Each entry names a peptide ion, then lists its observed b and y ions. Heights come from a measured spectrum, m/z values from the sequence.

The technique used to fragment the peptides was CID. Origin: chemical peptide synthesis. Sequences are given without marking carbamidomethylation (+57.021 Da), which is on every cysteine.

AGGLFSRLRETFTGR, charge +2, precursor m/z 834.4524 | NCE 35
480.257 | 17 (y4); 581.304 | 50 (y5); 594.828 | 58 (b11++); 689.373 | 17 (b7); 710.347 | 33 (y6)
741.912 | 17 (y12++); 747.397 | 100 (b14++); 958.558 | 58 (b9); 1087.601 | 17 (b10); 1493.786 | 17 (b14)

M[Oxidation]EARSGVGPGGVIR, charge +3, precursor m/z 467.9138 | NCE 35
175.119 | 4 (y1); 251.161 | 2 (y5++); 277.085 | 6 (b2); 288.203 | 8 (y2); 299.687 | 96 (y6++)
324.642 | 6 (b6++); 328.198 | 100 (y7++); 348.122 | 4 (b3); 374.176 | 20 (b7++); 377.732 | 4 (y8++)
387.271 | 6 (y3); 402.687 | 28 (b8++); 406.243 | 4 (y9++); 444.293 | 22 (y4); 449.759 | 18 (y10++)
451.213 | 8 (b9++); 479.724 | 4 (b10++); 501.314 | 48 (y5); 508.235 | 4 (b11++); 527.809 | 12 (y11++)
557.769 | 4 (b12++); 563.328 | 56 (y12++); 591.255 | 2 (b5); 598.367 | 44 (y6); 614.311 | 2 (b13++)
627.849 | 16 (y13++); 648.277 | 10 (b6); 655.389 | 38 (y7); 747.345 | 50 (b7); 804.367 | 32 (b8)

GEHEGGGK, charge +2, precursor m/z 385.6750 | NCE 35
147.113 | 1 (y1); 187.071 | 5 (b2); 261.156 | 1 (y3); 292.643 | 100 (y6++); 318.177 | 14 (y4)
324.130 | 11 (b3); 357.164 | 3 (y7++); 447.220 | 21 (y5); 453.173 | 5 (b4); 510.194 | 1 (b5)
567.216 | 3 (b6); 584.279 | 23 (y6); 624.237 | 5 (b7)

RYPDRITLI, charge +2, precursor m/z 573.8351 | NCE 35
245.186 | 5 (y2); 320.172 | 8 (b2); 344.680 | 21 (b5++); 401.222 | 5 (b6++); 451.746 | 13 (b7++)
495.785 | 8 (y8++); 508.288 | 49 (b8++); 532.251 | 95 (b4); 615.419 | 100 (y5); 827.499 | 44 (y7)
990.562 | 31 (y8)

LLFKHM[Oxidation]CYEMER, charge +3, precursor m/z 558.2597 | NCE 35
175.119 | 1 (y1); 227.175 | 6 (b2); 435.202 | 5 (y3); 473.736 | 2 (b7++); 517.691 | 8 (y7++)
564.245 | 2 (y4); 586.220 | 11 (y8++); 619.788 | 1 (b9++); 639.398 | 2 (b5); 650.268 | 7 (y9++)
723.802 | 100 (y10++); 727.308 | 4 (y5); 749.830 | 2 (b11++); 780.344 | 13 (y11++); 887.339 | 3 (y6)
1171.433 | 2 (y8)

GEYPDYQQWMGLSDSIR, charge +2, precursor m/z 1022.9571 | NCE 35
375.235 | 4 (y3); 490.262 | 3 (y4); 577.294 | 15 (y5); 690.378 | 5 (y6); 725.278 | 4 (b6)
747.400 | 28 (y7); 848.393 | 100 (y14++); 853.336 | 5 (b7); 878.440 | 19 (y8); 929.925 | 46 (y15++)
981.395 | 8 (b8); 1064.519 | 21 (y9); 1167.474 | 8 (b9); 1192.578 | 15 (y10); 1298.515 | 12 (b10)
1320.636 | 11 (y11); 1355.536 | 2 (b11); 1468.620 | 9 (b12); 1483.700 | 6 (y12); 1555.652 | 2 (b13)
1598.727 | 1 (y13); 1670.679 | 2 (b14); 1695.780 | 4 (y14); 1870.795 | 1 (b16)

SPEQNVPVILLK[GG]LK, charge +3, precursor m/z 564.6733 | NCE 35
260.197 | 13 (y2); 308.213 | 4 (y4++); 314.135 | 5 (b3); 364.755 | 21 (y5++); 421.297 | 26 (y6++)
442.193 | 2 (b4); 502.335 | 75 (y3); 519.358 | 42 (y8++); 556.236 | 6 (b5); 615.419 | 100 (y4)
625.913 | 2 (y10++); 655.305 | 47 (b6); 689.943 | 2 (y11++); 716.912 | 8 (b12++); 728.503 | 58 (y5)
752.357 | 1 (b7); 754.464 | 4 (y12++); 773.454 | 4 (b13++); 841.587 | 23 (y6); 851.426 | 62 (b8)
940.655 | 3 (y7); 964.510 | 48 (b9); 1037.708 | 5 (y8); 1077.594 | 12 (b10); 1190.678 | 3 (b11)

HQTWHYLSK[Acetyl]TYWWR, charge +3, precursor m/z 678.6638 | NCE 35
266.125 | 12 (b2); 277.130 | 2 (b4++); 345.659 | 72 (b5++); 355.674 | 5 (y4++); 361.198 | 23 (y2)
367.172 | 2 (b3); 406.198 | 2 (y5++); 427.191 | 85 (b6++); 483.733 | 39 (b7++); 491.251 | 7 (y6++)
527.249 | 19 (b8++); 534.767 | 14 (y7++); 547.278 | 51 (y3); 553.252 | 5 (b4); 591.309 | 8 (y8++)
612.301 | 18 (b9++); 662.825 | 30 (b10++); 672.840 | 21 (y9++); 690.311 | 51 (b5); 710.341 | 59 (y4)
741.370 | 24 (y10++); 744.357 | 14 (b11++); 811.389 | 86 (y5); 834.410 | 7 (y11++); 837.397 | 28 (b12++)
853.374 | 14 (b6); 884.933 | 70 (y12++); 930.436 | 22 (b13++); 948.963 | 63 (y13++); 966.458 | 15 (b7)
981.494 | 32 (y6); 1053.490 | 7 (b8); 1068.526 | 100 (y7); 1181.610 | 45 (y8); 1223.596 | 2 (b9)
1344.674 | 14 (y9)

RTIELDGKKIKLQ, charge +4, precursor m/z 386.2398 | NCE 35
129.582 | 8 (b2++); 147.076 | 2 (y1); 186.124 | 2 (b3++); 250.645 | 10 (b4++); 258.156 | 16 (b2)
260.160 | 2 (y2); 272.188 | 10 (y7+++); 307.187 | 2 (b5++); 310.531 | 4 (y8+++); 315.221 | 3 (y5++)
347.873 | 2 (b9+++); 348.225 | 64 (y9+++); 364.701 | 3 (b6++); 371.240 | 62 (b3); 379.268 | 3 (y6++)
407.779 | 20 (y7++); 428.934 | 7 (y11+++); 457.259 | 2 (b8++); 462.617 | 2 (y12+++); 465.293 | 67 (y8++)
465.961 | 42 (b12+++); 500.283 | 42 (b4); 501.340 | 15 (y4); 521.306 | 100 (b9++); 577.848 | 64 (b10++)
586.356 | 46 (y10++); 613.367 | 2 (b5); 629.434 | 2 (y5); 728.394 | 2 (b6)

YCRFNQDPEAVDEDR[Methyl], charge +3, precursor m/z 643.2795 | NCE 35
189.135 | 3 (y1); 304.162 | 4 (y2); 324.101 | 7 (b2); 359.672 | 1 (y6++); 371.160 | 1 (b5++)
424.193 | 1 (y7++); 433.204 | 16 (y3); 435.190 | 7 (b6++); 472.720 | 100 (y8++); 480.202 | 5 (b3)
492.703 | 89 (b7++); 530.233 | 12 (y9++); 541.230 | 6 (b8++); 548.231 | 53 (y4); 594.262 | 3 (y10++)
605.751 | 37 (b9++); 627.271 | 11 (b4); 647.299 | 2 (y5); 690.804 | 23 (b11++); 718.337 | 36 (y6)
724.818 | 2 (y12++); 741.314 | 5 (b5); 748.317 | 8 (b12++); 802.869 | 12 (y13++); 812.838 | 2 (b13++)
847.379 | 9 (y7); 869.372 | 11 (b6); 870.352 | 10 (b14++); 882.884 | 4 (y14++); 944.432 | 54 (y8)
984.399 | 64 (b7); 1059.459 | 6 (y9); 1210.495 | 1 (b9)

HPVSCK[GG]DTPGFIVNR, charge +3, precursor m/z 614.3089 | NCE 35
235.119 | 16 (b2); 251.161 | 1 (y4++); 289.162 | 6 (y2); 334.187 | 4 (b3); 388.230 | 22 (y3)
401.732 | 100 (y7++); 412.198 | 7 (b6++); 421.219 | 4 (b4); 452.256 | 27 (y8++); 469.711 | 13 (b7++)
501.314 | 30 (y4); 509.769 | 2 (y9++); 520.235 | 32 (b8++); 568.761 | 32 (b9++); 581.250 | 9 (b5)
597.272 | 10 (b10++); 630.838 | 4 (y10++); 648.383 | 22 (y5); 670.806 | 9 (b11++); 705.404 | 25 (y6)
710.854 | 4 (y11++); 727.348 | 9 (b12++); 754.370 | 11 (y12++); 776.882 | 3 (b13++); 802.457 | 98 (y7)
803.904 | 46 (y13++); 823.388 | 3 (b6); 833.904 | 3 (b14++); 852.430 | 28 (y14++); 903.505 | 16 (y8)
938.415 | 7 (b7); 1018.532 | 6 (y9); 1039.463 | 19 (b8)

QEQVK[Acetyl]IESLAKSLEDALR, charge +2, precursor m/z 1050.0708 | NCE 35
359.240 | 34 (y3); 386.167 | 5 (b3); 474.267 | 16 (y4); 485.235 | 10 (b4); 501.783 | 1 (y9++)
601.841 | 2 (y11++); 603.310 | 12 (y5); 655.341 | 6 (b5); 666.362 | 2 (y12++); 716.394 | 18 (y6)
722.904 | 4 (y13++); 748.920 | 1 (b13++); 768.425 | 7 (b6); 803.426 | 90 (y7); 807.957 | 17 (y14++)
813.441 | 2 (b14++); 857.491 | 16 (y15++); 870.954 | 2 (b15++); 897.468 | 11 (b7); 906.473 | 2 (b16++)
921.520 | 47 (y16++); 931.521 | 53 (y8); 963.015 | 2 (b17++); 984.500 | 6 (b8); 986.042 | 6 (y17++)
1002.558 | 80 (y9); 1097.584 | 6 (b9); 1115.642 | 27 (y10); 1168.621 | 11 (b10); 1202.674 | 79 (y11)
1296.716 | 5 (b11); 1331.717 | 100 (y12); 1383.748 | 4 (b12); 1444.801 | 67 (y13); 1496.832 | 3 (b13)
1614.906 | 34 (y14); 1625.875 | 7 (b14); 1713.974 | 10 (y15); 1740.901 | 21 (b15); 1842.033 | 2 (y16)
1925.023 | 3 (b17)

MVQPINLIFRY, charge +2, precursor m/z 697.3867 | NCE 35
231.116 | 5 (b2); 338.182 | 6 (y2); 359.175 | 24 (b3); 456.228 | 2 (b4); 469.777 | 1 (y7++)
485.251 | 15 (y3); 518.303 | 4 (y8++); 569.312 | 6 (b5); 582.332 | 43 (y9++); 598.335 | 18 (y4)
606.850 | 40 (b10++); 631.866 | 4 (y10++); 683.354 | 4 (b6); 711.419 | 4 (y5); 796.439 | 4 (b7)
825.462 | 9 (y6); 909.523 | 7 (b8); 938.546 | 2 (y7); 1035.599 | 100 (y8); 1056.591 | 4 (b9)
1163.657 | 11 (y9)